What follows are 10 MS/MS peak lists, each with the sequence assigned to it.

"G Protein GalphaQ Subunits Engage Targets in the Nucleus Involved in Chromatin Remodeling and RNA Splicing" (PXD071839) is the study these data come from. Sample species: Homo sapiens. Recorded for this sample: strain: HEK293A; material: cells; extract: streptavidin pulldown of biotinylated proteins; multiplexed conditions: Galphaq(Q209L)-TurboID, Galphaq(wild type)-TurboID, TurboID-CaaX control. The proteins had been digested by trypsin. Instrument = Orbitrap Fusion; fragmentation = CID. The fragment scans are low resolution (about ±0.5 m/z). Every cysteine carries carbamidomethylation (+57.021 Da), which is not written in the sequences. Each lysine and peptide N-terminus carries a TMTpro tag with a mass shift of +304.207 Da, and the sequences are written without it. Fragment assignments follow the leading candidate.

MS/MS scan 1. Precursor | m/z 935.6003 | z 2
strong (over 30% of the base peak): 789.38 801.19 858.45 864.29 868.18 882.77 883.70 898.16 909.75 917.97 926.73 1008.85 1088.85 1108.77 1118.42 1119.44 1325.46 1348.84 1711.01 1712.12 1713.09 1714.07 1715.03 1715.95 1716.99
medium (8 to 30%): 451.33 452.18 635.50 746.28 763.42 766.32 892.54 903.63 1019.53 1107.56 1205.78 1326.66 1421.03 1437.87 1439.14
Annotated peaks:
y1 451.33
y3 635.50
y4 763.42
y5 892.54
p-H2O++ 926.73
b4 1107.56
b6 1348.84
y7-NH3 1421.03
y7 1437.87
Peptide call: QLKEQLAK 85%; else QLKEQIAK 5%
Bonds covered: 6 of 7
Precursor neutral mass: 1869.186 Da

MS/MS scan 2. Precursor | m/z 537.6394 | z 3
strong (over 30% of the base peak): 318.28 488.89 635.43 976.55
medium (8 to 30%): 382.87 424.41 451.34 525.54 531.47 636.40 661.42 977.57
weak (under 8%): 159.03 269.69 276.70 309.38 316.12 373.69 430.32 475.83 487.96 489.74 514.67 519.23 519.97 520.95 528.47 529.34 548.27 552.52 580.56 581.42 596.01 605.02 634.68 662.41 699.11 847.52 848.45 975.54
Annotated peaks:
imm W 159.03
y2++ 269.69
y3++ 318.28
y4++ 382.87
b5++ 424.41
y1 451.34
y5++ 475.83
b6++ 488.89
b2 519.23
b7-H2O++ 528.47
y3 635.43
y3 iso1 636.40
b4 661.42
b4 iso1 662.41
b5 847.52
b5 iso1 848.45
b6 976.55
b6 iso1 977.57
Peptide call: VDAAWEPSK 99%
Bonds covered: 6 of 8
Precursor neutral mass: 1609.896 Da

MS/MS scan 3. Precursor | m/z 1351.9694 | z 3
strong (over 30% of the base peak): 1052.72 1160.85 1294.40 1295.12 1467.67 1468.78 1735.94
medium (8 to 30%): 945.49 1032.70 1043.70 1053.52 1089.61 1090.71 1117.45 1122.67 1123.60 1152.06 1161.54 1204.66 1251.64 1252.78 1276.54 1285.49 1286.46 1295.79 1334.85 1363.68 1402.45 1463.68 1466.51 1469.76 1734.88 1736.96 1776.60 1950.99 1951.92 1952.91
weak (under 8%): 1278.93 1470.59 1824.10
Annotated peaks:
y8 945.49
y21-H2O++ 1043.70
y21++ 1052.72
y10 1089.61
y10 iso1 1090.71
y22++ 1117.45
b8 1122.67
b8 iso1 1123.60
y23++ 1160.85
y11 1204.66
b9 1251.64
b9 iso1 1252.78
y26++ 1294.40
y28++ 1402.45
y14 1463.68
y29++ 1466.51
b11 1467.67
b11 iso1 1468.78
b14 1734.88
b34-NH3++ 1824.10
b16 1950.99
b16 iso1 1951.92
Peptide call: MATSQADIETDPGISEPDGATAQTSADGSQAQNLESR 90%
Bonds covered: 10 of 36
Precursor neutral mass: 4052.886 Da

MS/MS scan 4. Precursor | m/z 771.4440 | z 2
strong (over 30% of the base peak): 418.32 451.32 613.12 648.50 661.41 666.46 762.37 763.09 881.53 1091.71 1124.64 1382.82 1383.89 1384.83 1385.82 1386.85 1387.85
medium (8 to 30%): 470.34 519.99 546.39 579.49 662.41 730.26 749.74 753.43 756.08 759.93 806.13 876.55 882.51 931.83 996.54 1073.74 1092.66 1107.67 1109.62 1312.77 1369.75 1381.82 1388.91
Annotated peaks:
b1 418.32
y1 451.32
b2 546.39
y2 579.49
b3 661.41
b3 iso1 662.41
y3 666.46
b5 876.55
y5 881.53
y5 iso1 882.51
y6 996.54
b7 1091.71
b7 iso1 1092.66
y7-NH3 1107.67
y7 1124.64
Peptide call: LQDTNSQK 99%
Bonds covered: 6 of 7
Precursor neutral mass: 1540.873 Da

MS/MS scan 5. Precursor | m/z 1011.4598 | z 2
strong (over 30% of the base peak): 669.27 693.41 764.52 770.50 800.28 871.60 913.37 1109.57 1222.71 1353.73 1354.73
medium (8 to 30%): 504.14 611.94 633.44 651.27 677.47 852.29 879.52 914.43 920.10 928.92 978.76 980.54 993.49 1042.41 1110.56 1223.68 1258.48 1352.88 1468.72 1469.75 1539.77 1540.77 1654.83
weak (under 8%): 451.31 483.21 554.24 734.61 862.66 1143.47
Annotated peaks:
y4 483.21
y5 554.24
b3 633.44
y6-H2O 651.27
y6 669.27
b4 764.52
y7 800.28
b5 879.52
y8 913.37
y8 iso1 914.43
b6 980.54
y9 1042.41
b7 1109.57
b7 iso1 1110.56
y10 1143.47
b8 1222.71
b8 iso1 1223.68
y11 1258.48
b9 1353.73
b9 iso1 1354.73
b10 1468.72
b10 iso1 1469.75
b11 1539.77
b11 iso1 1540.77
b12 1654.83
Peptide call: TNLMDTELMDADSDF 99%
Bonds covered: 10 of 14
Precursor neutral mass: 2020.905 Da

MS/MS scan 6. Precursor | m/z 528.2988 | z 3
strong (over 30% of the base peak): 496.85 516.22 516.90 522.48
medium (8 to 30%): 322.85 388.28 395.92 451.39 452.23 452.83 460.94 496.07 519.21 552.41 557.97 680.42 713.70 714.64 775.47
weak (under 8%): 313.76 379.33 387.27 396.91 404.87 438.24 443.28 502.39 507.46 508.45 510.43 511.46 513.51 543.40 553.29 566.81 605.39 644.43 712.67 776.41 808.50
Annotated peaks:
b3++ 322.85
b4++ 388.28
y4-H2O++ 395.92
y4++ 404.87
y1 451.39
b5++ 452.23
b6++ 516.22
p-H2O+++ 522.48
b2 543.40
y2 552.41
y2 iso1 553.29
b7-H2O++ 557.97
b7++ 566.81
b3 644.43
y3 680.42
b4 775.47
b4 iso1 776.41
y4 808.50
Peptide call: THTMQQTK 99%
Bonds covered: 6 of 7
Precursor neutral mass: 1581.875 Da

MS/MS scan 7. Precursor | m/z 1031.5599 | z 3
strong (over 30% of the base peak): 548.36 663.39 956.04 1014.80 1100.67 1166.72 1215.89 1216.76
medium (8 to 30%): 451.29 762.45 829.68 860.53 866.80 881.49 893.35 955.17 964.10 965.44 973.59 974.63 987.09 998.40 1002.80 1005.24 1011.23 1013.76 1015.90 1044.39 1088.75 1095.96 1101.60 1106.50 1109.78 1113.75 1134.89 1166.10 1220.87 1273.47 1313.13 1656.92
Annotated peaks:
y1 451.29
y2 548.36
y3 663.39
y4 762.45
b5 860.53
b6 973.59
b6 iso1 974.63
b16++ 1044.39
b17-H2O++ 1100.67
b17++ 1109.78
b18++ 1166.10
b19++ 1215.89
b20++ or y20++ 1273.47
b21-H2O++ or b21-NH3++ 1313.13
b12 1656.92
Peptide call: ELEALIQNLDNVVEDSMLVDPK 90%
Bonds covered: 9 of 21
Precursor neutral mass: 3091.658 Da

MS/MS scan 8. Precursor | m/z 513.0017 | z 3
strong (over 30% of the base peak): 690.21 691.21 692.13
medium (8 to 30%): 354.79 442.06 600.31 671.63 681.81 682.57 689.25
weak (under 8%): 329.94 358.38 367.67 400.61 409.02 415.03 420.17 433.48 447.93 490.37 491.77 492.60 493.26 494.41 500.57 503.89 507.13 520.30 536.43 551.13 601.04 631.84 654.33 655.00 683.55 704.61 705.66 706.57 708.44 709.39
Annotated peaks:
b1 442.06
b5++ 600.31
b6++ 681.81
Peptide call: HLKIVYR 90%
Bonds covered: 3 of 6
Precursor neutral mass: 1535.983 Da

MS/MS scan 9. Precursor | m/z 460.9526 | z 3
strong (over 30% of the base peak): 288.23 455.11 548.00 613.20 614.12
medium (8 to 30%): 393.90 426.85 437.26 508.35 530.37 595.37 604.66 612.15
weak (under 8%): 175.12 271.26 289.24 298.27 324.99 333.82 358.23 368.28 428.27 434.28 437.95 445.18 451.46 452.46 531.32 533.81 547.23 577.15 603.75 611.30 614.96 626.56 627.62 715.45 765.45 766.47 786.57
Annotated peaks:
y4++ 333.82
b4++ 358.23
b5++ 393.90
y1-NH3 434.28
b6++ 437.26
y1 451.46
p-H2O+++ 455.11
y2 508.35
y3 595.37
b4 715.45
b5 786.57
Peptide call: AEPLASGK 90%
Bonds covered: 4 of 7
Precursor neutral mass: 1379.836 Da

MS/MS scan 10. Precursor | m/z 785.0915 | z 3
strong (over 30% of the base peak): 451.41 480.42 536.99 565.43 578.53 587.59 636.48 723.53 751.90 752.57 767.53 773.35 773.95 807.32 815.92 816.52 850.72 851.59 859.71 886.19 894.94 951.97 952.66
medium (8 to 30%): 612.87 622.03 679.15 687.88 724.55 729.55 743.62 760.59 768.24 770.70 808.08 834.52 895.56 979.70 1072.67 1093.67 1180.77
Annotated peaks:
y1 451.41
b6++ 480.42
b7++ 536.99
y2 565.43
b8++ 587.59
b9-H2O++ 622.03
y3 636.48
b10-H2O++ 679.15
b10++ 687.88
y4 723.53
y4 iso1 724.55
b4 729.55
b11++ 751.90
b12++ 815.92
y5-NH3 834.52
y5 851.59
b13++ 859.71
b14++ 894.94
b15++ 951.97
y6 979.70
b7 1072.67
y7 1093.67
y8 1180.77
Peptide call: VTSHTELTSNQQSANK 99%
Bonds covered: 11 of 15
Precursor neutral mass: 2352.253 Da